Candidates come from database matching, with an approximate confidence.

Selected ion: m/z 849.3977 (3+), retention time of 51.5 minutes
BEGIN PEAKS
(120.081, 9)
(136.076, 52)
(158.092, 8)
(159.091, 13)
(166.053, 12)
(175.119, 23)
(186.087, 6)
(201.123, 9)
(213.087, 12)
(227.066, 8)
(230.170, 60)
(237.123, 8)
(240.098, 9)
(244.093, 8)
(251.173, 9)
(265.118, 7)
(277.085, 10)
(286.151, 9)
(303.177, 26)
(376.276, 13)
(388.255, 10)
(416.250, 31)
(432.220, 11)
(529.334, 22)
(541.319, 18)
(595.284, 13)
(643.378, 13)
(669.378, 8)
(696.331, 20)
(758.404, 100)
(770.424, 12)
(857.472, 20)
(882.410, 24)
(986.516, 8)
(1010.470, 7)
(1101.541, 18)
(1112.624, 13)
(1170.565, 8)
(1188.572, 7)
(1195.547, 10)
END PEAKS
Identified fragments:
ion	m/z
y1	175.12
y2	303.18
y3	432.22
y4	595.28
y5	696.33
y6	882.41
y7	1010.47
y9	1195.55
b1	416.25
b2	529.33
b3	643.38
b4	758.40
b5	857.47
b6	986.52
b7	1101.54
b8	1188.57
y1-NH3	158.09
y2-NH3	286.15
b8-H2O	1170.57
a1	388.26
int(GQ)	186.09
int(TY-CO)	237.12
int(TY)	265.12
imm(Y)	136.08
imm(W)	159.09
intact tag	230.17
Leading candidate: [+229.1629]-WINDVEDSYGQQWTYEQR (very strong)
PTMs: a TMT 6/10/11-plex tag on the N-terminus
Mass error: -0.0 ppm
Intensity explained: 78%
Taxon: Rattus norvegicus
Precursor neutral mass: 2545.171 Da

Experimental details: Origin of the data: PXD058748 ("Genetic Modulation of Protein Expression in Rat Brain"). Species sampled: Rattus norvegicus. Conditions of this sample: material: whole brain. The proteins were cleaved with trypsin. How were the spectra acquired? On Orbitrap Fusion, using HCD.